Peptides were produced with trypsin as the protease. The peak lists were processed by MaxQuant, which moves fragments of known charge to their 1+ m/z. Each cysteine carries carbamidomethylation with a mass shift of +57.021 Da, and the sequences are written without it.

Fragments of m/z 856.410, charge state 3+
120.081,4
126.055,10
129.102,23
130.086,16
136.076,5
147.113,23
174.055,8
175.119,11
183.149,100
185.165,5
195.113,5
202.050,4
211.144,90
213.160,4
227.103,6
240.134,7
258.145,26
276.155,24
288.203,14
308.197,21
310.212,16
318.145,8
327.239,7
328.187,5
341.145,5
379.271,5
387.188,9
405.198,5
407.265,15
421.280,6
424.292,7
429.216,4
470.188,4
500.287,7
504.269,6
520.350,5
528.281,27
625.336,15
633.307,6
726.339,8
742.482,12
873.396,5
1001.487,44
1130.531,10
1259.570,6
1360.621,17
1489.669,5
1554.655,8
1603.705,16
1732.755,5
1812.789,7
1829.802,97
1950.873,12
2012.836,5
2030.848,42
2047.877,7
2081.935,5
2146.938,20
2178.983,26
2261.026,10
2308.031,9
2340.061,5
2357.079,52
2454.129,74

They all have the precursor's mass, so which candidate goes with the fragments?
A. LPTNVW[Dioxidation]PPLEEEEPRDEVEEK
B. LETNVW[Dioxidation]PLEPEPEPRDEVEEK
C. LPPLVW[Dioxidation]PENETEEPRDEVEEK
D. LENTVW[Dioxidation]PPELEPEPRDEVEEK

LPPLVW[Dioxidation]PENETEEPRDEVEEK (C).

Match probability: 90%
Peak identities:
129.102  y1-H2O
130.086  y1-NH3
147.113  y1
183.149  a2
185.165  internal LV-CO
195.113  internal PP
211.144  b2
213.160  internal LV
227.103  internal PE
258.145  y2-H2O
276.155  y2
308.197  b3
310.212  internal PLV
318.145  internal VW[Dioxidation]
341.145  internal PEN
387.188  y3-H2O
405.198  y3
407.265  internal PPLV
421.280  b4
470.188  internal PENE
504.269  y4
520.350  b5
528.281  internal PLVW[Dioxidation]
625.336  internal PPLVW[Dioxidation]
633.307  y5
726.339  internal PRDEVE
1001.487  y8
1130.531  y9
1259.570  y10
1360.621  y11
1489.669  y12
1603.705  y13
1732.755  y14
1812.789  y15-NH3
1829.802  y15
2030.848  y16-NH3
2047.877  y16
2146.938  y17
2340.061  y19-NH3
2357.079  y19
2454.129  y20